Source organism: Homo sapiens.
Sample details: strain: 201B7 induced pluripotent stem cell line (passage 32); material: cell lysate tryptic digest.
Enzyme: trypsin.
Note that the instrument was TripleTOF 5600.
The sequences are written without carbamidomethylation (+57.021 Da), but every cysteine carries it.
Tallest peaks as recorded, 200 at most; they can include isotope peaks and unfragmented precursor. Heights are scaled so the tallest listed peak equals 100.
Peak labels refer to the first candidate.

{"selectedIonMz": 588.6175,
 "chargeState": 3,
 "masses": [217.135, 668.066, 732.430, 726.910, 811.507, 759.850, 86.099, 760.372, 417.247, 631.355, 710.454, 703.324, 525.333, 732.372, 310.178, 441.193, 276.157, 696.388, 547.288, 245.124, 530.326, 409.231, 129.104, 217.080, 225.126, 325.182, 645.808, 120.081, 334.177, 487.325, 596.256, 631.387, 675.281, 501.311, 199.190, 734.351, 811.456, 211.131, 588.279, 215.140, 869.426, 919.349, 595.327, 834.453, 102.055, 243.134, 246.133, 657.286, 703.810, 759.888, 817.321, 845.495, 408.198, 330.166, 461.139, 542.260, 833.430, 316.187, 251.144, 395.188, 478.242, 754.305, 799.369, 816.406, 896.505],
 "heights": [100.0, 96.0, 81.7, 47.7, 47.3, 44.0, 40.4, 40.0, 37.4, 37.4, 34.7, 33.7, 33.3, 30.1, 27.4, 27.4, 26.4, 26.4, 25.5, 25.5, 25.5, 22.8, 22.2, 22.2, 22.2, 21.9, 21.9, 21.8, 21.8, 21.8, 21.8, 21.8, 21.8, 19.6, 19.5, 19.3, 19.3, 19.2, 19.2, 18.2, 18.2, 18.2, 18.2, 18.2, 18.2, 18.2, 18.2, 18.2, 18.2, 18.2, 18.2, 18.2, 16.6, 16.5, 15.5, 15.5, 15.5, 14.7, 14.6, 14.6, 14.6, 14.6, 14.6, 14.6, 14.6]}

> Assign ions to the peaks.
m/z 417.25: y3
m/z 530.33: y4
m/z 631.39: y5
m/z 316.19: y5^2
m/z 732.43: y6
m/z 845.50: y7
m/z 217.08: b2
m/z 675.28: b6
m/z 919.35: b8
m/z 441.19: b4-H2O
m/z 102.06: a1

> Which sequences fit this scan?
ESELTDEDITTILER
How sure: 99%

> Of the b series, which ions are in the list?
b2, b6 and b8.

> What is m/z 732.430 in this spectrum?
The identity of the m/z 732.430 peak is y6: the last 6 residues (TTILER), charge 1+.

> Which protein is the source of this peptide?
SWI/SNF-related matrix-associated actin-dependent regulator of chromatin subfamily A member 1 (SMARCA1, P28370), residues 669 to 683.

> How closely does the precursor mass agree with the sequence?
Theoretical m/z = 588.6230, thus error = -9.4 ppm.